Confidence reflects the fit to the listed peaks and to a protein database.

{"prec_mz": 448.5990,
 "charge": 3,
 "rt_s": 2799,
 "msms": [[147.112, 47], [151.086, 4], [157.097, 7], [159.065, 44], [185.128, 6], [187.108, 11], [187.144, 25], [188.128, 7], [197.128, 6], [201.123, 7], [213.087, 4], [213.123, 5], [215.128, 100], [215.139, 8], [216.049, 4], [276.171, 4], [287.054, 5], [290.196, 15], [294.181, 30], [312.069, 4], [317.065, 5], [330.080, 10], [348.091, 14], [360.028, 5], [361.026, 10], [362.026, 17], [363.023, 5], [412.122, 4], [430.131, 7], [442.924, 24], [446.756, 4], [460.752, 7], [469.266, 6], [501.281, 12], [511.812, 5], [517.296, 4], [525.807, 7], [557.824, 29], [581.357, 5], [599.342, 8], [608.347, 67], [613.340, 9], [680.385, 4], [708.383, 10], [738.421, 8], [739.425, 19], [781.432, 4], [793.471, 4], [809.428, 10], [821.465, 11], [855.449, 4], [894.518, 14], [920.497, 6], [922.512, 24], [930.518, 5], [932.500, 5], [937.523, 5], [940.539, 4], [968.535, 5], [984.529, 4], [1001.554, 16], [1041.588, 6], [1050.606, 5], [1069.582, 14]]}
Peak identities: 147.112 y1 +K, 294.181 y2 +F, 930.518 y7, 1001.554 y8 +A, 501.281 y8²⁺, 557.824 y9²⁺ +L, 608.347 y10²⁺ +T, 937.523 b8, 469.266 b8²⁺, 1050.606 b9 +I, 525.807 b9²⁺, 599.342 b10²⁺ +F, 276.171 y2-H2O, 984.529 y8-NH3, 213.123 b2-NH3, 920.497 b8-NH3, 460.752 b8-NH3²⁺, 517.296 b9-NH3²⁺, 442.924 precursor-NH3³⁺
Top candidate: KTLAYRGFIFK
Reliability: 99%
Other candidates: n/a
Formula: C66H102N16O14
Precursor mass error: -0.7 ppm
Matched intensity: 36%
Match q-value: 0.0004
Protein's organism: Homo sapiens
Residues the ladder does not order: Y5-F8

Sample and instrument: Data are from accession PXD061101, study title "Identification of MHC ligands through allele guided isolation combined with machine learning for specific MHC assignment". Sample origin: Homo sapiens. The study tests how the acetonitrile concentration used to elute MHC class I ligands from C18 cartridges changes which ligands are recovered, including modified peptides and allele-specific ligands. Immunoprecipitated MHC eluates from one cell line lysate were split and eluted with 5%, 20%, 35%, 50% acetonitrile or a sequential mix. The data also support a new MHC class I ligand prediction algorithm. Sample details: strain: LP-1; material: cell line MHC class I immunopeptides; extract: 50% acetonitrile C18 elution. No protease step here; the peptides were measured undigested. Run on Q Exactive, fragmented with HCD.